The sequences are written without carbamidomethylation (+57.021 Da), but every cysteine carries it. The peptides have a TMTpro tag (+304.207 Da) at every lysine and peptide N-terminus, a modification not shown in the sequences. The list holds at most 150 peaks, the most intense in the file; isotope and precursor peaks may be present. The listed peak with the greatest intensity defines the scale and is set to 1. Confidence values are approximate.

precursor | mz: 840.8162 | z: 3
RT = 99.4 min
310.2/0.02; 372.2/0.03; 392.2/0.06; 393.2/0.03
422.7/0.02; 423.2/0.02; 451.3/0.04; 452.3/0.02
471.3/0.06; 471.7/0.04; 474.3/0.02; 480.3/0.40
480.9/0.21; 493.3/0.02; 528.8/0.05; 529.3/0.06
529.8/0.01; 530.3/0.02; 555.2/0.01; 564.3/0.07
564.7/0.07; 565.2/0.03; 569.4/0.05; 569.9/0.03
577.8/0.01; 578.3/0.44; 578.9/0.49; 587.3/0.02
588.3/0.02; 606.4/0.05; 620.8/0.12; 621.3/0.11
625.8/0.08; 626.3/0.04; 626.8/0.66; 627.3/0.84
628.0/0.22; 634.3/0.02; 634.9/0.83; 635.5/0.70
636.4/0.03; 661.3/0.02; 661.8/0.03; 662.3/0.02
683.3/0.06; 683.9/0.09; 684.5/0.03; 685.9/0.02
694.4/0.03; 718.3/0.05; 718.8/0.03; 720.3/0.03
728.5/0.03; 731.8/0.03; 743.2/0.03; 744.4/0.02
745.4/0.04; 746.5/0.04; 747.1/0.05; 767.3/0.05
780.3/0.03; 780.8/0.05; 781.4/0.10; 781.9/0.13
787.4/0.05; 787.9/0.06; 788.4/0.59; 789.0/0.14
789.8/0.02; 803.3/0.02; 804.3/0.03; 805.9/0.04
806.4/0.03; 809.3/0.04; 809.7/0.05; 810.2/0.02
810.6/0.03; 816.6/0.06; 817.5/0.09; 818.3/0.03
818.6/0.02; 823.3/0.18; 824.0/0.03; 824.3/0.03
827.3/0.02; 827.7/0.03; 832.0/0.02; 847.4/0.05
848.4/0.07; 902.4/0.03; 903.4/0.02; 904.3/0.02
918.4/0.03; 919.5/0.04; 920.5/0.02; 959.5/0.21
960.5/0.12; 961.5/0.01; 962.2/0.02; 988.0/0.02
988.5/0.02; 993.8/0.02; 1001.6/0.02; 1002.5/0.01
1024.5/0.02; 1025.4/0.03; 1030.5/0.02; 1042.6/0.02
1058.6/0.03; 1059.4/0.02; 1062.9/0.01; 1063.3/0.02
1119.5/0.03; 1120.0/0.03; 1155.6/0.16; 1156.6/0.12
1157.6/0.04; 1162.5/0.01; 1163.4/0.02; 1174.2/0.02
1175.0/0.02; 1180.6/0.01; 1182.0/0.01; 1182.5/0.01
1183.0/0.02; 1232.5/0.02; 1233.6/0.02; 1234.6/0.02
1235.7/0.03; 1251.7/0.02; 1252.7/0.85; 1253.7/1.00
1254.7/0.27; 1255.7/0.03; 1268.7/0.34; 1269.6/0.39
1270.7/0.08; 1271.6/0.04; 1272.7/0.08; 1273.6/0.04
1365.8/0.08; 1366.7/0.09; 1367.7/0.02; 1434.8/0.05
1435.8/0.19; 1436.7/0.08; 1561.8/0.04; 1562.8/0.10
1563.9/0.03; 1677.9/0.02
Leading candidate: TSLHTDPVLPPGVDTVLSVLR [99%]
Chemical formula: C107[13C]7H191N27[15N]2O34 | Theoretical neutral mass: 2519.4284 Da | Bonds covered: 8 of 20 | Protein: Sensor-like histidine kinase SenX3 (KY5_3737c, A0A291QBC1) | Protein's organism: Streptomyces formicae | Measured neutral mass: 2519.427 Da
Peak annotations:
- 480.3: b6²⁺
- 493.3: b2
- 528.8: b7²⁺
- 606.4: b3
- 627.3: y12²⁺
- 634.9: b9²⁺
- 683.9: y13²⁺ or b10²⁺
- 731.8: b11²⁺
- 781.9: y15²⁺
- 787.4: y7
- 902.4: y8
- 903.4: y8 iso1
- 959.5: b6
- 960.5: b6 iso1
- 1155.6: b8 or y11
- 1252.7: y12
- 1268.7: b9
- 1365.8: y13 or b10
- 1561.8: y15

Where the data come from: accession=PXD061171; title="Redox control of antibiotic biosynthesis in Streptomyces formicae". Species sampled: Streptomyces formicae. Enzyme: trypsin. Instrument: Orbitrap Eclipse; fragmentation: CID. Low-resolution MS/MS; allow 0.5 m/z on fragment masses.